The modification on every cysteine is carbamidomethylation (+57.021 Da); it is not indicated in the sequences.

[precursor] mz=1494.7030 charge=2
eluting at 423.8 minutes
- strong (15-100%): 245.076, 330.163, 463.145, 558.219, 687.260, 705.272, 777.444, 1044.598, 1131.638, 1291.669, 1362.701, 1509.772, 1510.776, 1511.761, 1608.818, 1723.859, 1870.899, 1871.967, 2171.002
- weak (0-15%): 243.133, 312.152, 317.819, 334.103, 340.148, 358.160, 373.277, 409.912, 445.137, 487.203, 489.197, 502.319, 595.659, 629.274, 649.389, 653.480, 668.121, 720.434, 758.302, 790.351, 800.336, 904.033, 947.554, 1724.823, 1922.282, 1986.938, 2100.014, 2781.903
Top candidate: LESMDEIANDFDVFACSPGLGAFELLK 0.99
PTMs: only the fixed ones
Mass error: -0.6 ppm
Bond coverage: 19 of 26
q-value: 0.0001
Observed mass: 2987.391 Da
Order taken from the database: L1-E2, M4-E6, N9-D10, G19-L20, L25-K27
What each peak is: 243.13 b2, 245.08 DE internal, 312.15 b3-H2O, 330.16 b3, 334.10 SMD internal, 340.15 DEI-H2O internal, 358.16 DEI internal, 373.28 y3, 463.15 ESMD internal, 489.20 MDEI internal, 502.32 y4, 558.22 b5-H2O, 649.39 y5, 687.26 b6-H2O, 705.27 b6, 720.43 y6, 777.44 y7, 800.34 b7-H2O, 947.55 y9, 1044.60 y10, 1131.64 y11, 1291.67 y12, 1362.70 y13, 1509.77 y14, 1510.78 y14 isotope, 1608.82 y15, 1723.86 y16, 1870.90 y17, 2100.01 y19, 2171.00 y20

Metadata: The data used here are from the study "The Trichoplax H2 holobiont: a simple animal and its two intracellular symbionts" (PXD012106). The origin of the sample is Trichoplax sp. H2. Sample conditions: material: whole animals. Proteins were cut into peptides with trypsin. Which instrument and fragmentation? Q Exactive and HCD.